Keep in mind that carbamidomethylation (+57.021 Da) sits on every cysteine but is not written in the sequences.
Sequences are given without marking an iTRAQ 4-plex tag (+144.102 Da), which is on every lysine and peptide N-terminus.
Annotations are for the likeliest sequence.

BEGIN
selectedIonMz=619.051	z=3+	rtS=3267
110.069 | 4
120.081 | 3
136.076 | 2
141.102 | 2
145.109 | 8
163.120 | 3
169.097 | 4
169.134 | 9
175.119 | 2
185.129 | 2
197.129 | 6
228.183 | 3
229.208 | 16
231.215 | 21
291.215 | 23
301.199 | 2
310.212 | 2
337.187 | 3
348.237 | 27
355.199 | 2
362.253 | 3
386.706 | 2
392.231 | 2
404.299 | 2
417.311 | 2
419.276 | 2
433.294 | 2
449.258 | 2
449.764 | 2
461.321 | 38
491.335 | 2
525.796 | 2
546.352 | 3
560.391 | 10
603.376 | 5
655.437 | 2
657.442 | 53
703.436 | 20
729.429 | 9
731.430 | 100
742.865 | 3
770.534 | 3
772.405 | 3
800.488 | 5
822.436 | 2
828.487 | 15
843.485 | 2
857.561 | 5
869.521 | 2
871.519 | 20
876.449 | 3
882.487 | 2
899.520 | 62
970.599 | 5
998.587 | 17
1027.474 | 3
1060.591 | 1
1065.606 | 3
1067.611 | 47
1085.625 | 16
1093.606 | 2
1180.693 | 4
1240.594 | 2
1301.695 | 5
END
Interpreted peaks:
m/z 291.22: y1
m/z 348.24: y2
m/z 461.32: y3
m/z 560.39: y4
m/z 657.44: y5
m/z 770.53: y6
m/z 857.56: y7
m/z 417.31: b1
m/z 546.35: b2
m/z 603.38: b3
m/z 731.43: b4
m/z 828.49: b5
m/z 899.52: b6
m/z 998.59: b7
m/z 1085.63: b8
m/z 882.49: b6-NH3
m/z 1067.61: b8-H2O
m/z 1180.69: b9-H2O
m/z 703.44: a4
m/z 800.49: a5
m/z 970.60: a7
m/z 141.10: int PA-CO
m/z 169.10: int PA
m/z 169.13: int PV-CO
m/z 197.13: int PV
m/z 310.21: int LPV
m/z 355.20: int PAVS
m/z 145.11: tag ion
Top candidate: KEGQPAVSLPVLGK
Confidence: almost certain, 99%
Alternative assignments: nothing close
Modified residues: only the fixed ones; Calculated mass: 1854.1304 Da; Explained intensity: 78%; Bond coverage: 13 of 13; Protein: Signal peptidase I (lepB, A0AB38HP99); Location: 241-254; Taxon: Neisseria gonorrhoeae; Observed mass: 1854.131 Da; Order not fixed by the main ion series: none

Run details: In terms of species, the sample is from Neisseria gonorrhoeae. Recorded for this sample: material: cells; medium: GC agar; time: 20 h growth; extract: whole-cell lysate, tryptic peptides; itraq channels: reference strain ATCC 49226 (114) and three cephalosporin-resistant clinical isolates (115, 116, 117). Digestion was done with trypsin. Data were collected on Q Exactive.